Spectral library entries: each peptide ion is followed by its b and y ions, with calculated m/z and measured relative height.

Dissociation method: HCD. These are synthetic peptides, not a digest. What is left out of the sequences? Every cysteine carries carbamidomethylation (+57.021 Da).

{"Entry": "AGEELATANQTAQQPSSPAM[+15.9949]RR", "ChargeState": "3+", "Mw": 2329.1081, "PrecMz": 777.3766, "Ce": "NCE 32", "ions": [[129.066,17,"b2"],[175.119,10,"y1"],[258.108,24,"b3"],[387.151,33,"b4"],[459.235,7,"y8++"],[500.235,12,"b5"],[571.272,9,"b6"],[622.812,4,"y11++"],[673.336,13,"y12++"],[737.365,9,"y13++"],[794.386,35,"y14++"],[829.905,38,"y15++"],[880.429,87,"y16++"],[915.947,100,"y17++"],[917.462,10,"y8"],[972.489,38,"y18++"],[1037.011,17,"y19++"]]}

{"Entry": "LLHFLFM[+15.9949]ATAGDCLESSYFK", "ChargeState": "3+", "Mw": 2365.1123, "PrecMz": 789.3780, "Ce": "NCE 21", "ions": [[147.113,18,"y1"],[294.181,21,"y2"],[459.749,25,"b7++"],[495.267,26,"b8++"],[517.237,21,"y8++"],[545.791,62,"b9++"],[581.310,15,"b10++"],[609.821,12,"b11++"],[631.309,42,"y5"],[638.779,21,"y11++"],[667.334,35,"b12++"],[689.303,21,"y12++"],[747.349,25,"b13++"],[760.351,48,"y6"],[771.455,16,"b6"],[868.413,15,"b15++"],[873.435,33,"y7"],[918.491,14,"b7"],[989.528,24,"b8"],[1033.466,35,"y8"],[1090.575,10,"b9"],[1148.493,27,"y9"],[1205.514,100,"y10"],[1276.551,61,"y11"],[1377.599,10,"y12"]]}

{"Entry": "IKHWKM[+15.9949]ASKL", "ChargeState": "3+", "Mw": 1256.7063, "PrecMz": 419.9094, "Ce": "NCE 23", "ions": [[132.102,9,"y1"],[242.186,15,"b2"],[260.197,2,"y2"],[283.154,2,"y5++"],[347.213,13,"b5++"],[379.245,4,"b3"],[418.266,6,"y4"],[440.241,13,"y7++"],[499.766,6,"b8++"],[508.771,100,"y8++"],[563.813,23,"b9++"],[565.301,11,"y5"],[572.818,97,"y9++"],[693.396,4,"y6"],[693.419,4,"b5"],[879.476,3,"y7"],[998.524,1,"b8"],[1016.535,1,"y8"]]}